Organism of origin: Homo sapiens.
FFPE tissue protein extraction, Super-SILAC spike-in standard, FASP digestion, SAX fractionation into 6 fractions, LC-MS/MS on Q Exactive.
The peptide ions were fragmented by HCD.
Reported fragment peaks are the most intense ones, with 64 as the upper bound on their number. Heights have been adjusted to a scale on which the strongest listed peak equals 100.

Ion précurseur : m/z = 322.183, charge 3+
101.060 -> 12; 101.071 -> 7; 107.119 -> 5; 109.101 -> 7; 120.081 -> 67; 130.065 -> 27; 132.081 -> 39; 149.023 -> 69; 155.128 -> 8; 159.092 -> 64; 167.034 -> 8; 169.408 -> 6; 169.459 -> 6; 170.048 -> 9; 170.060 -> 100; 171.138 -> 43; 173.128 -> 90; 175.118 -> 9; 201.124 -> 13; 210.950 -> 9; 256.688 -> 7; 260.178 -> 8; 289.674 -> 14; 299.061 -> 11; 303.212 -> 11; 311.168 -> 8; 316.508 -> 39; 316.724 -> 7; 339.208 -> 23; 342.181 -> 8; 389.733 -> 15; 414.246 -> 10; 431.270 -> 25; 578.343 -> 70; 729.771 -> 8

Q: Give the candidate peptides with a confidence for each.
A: WTVFQKR
P(correct): 0.99

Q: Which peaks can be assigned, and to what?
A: y1+ 175.118 | y2+ 303.212 | y3+ 431.270 | y4+ 578.343 | y4++ 289.674 | y5++ 339.208 | y6++ 389.733 | y3-NH3+ 414.246 | prec-NH3+++ 316.508 | internal TV-CO 173.128 | internal TV 201.124 | imm(Q) 101.071 | imm(F) 120.081 | imm(W) 159.092

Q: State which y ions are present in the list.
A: y1, y2, y3, y4, y5 and y6.

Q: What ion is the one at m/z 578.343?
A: The m/z 578.343 peak is y4+, meaning the last 4 residues (FQKR), charge 1+.